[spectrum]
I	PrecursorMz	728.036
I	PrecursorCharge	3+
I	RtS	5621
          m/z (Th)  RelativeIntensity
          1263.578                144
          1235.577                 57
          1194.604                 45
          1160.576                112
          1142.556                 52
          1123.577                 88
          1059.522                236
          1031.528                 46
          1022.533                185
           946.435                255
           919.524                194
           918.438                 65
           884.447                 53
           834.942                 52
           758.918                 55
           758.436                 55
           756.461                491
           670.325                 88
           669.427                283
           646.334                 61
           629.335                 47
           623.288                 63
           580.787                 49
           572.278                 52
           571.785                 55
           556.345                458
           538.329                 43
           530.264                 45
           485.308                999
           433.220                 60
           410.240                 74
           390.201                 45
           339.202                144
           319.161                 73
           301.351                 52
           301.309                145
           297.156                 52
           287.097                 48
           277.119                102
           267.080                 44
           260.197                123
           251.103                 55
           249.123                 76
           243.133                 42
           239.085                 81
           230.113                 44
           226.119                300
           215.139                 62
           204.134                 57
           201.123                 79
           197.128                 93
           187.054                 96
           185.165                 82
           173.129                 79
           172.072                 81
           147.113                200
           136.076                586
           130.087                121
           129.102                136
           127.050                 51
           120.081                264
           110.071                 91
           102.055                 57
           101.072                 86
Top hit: GNDQVRFELTCYSLAPQIK [0.99]
Chemical formula: C96H152N26O30S; Calculated monoisotopic mass: 2181.0888 Da; Explained intensity: 87%; Bonds covered: 14 of 18; From protein: Argininosuccinate synthase (Ass1, P16460)
Peak identities: 101.072: immonium Q, 102.055: immonium E, 120.081: immonium F, 129.102: y(1)-H2O, 130.087: y(1)-NH3, 136.076: immonium Y, 147.113: y(1), 172.072: b(2), 173.129: int. SL-CO, 197.128: int. LT-H2O, 201.123: int. SL, 215.139: int. LT, 226.119: int. PQ, 239.085: int. CY-CO, 243.133: int. EL, 249.123: int. FE-CO, 251.103: int. YS, 260.197: y(2), 267.080: int. CY, 277.119: int. FE, 287.097: b(3), 297.156: int. APQ, 339.202: int. PQI, 390.201: int. FEL, 410.240: int. LAPQ, 433.220: int. RFE, 485.308: y(4), 530.264: b(9)²⁺, 556.345: y(5), 571.785: b(10)-H2O²⁺, 572.278: b(10)-NH3²⁺, 580.787: b(10)²⁺, 623.288: b(11)-H2O²⁺, 669.427: y(6), 670.325: b(6), 756.461: y(7), 834.942: y(14)²⁺, 918.438: a(8), 919.524: y(8), 946.435: b(8), 1022.533: y(9), 1031.528: a(9), 1059.522: b(9), 1123.577: y(10), 1142.556: b(10)-H2O, 1160.576: b(10), 1235.577: a(11), 1263.578: b(11)

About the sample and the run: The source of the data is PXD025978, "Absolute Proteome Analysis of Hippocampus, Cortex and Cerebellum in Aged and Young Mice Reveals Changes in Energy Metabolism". Source species: Mus musculus. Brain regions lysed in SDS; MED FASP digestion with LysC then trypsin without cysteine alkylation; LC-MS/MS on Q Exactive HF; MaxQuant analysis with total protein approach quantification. Recorded for this sample: strain: C57BL/10J; extract: SDS lysate, MED FASP LysC and trypsin digest. The proteins had been digested by trypsin. Instrument: Q Exactive HF; fragmentation: HCD.